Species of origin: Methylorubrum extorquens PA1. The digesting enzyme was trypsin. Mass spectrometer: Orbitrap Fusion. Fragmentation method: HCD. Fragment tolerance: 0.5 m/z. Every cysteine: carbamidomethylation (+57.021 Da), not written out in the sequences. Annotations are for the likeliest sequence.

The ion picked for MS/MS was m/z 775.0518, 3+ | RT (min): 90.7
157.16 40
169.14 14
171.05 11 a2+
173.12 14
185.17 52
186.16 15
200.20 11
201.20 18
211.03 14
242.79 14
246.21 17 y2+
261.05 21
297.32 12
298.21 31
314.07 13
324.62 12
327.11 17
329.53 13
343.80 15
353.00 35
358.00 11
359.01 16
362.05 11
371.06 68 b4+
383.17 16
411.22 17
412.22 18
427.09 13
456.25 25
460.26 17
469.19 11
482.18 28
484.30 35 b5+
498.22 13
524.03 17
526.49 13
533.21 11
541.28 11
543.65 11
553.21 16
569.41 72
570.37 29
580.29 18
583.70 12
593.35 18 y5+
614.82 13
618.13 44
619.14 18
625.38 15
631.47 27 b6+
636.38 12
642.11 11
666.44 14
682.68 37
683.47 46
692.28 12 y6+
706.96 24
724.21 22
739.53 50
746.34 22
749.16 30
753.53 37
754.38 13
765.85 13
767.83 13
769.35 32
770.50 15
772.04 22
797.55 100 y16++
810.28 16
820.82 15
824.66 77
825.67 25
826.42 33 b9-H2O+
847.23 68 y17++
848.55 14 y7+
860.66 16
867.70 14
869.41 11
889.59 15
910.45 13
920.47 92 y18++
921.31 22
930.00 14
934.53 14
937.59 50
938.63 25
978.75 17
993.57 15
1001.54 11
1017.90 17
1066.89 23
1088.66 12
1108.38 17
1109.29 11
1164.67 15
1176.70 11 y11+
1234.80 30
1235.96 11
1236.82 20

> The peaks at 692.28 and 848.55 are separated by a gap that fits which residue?
A residue mass of 156.10, that of arginine (R), matches the observed gap of 156.27.

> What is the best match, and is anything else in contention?
[Gln->pyro-Glu]-QSTAIFVGGGDMAAGERVFEAVK, 99%

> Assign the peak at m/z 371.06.
m/z 371.06, ion b4+, the first 4 residues (QSTA), charge 1+.

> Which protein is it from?
Methylenetetrahydrofolate dehydrogenase (mtdA, A0A1P8QVR4), residues 59 to 81; it is shared, with other genes numbering 1.

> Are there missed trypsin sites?
1 missed, following R17.

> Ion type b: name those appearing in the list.
b4, b5 and b6.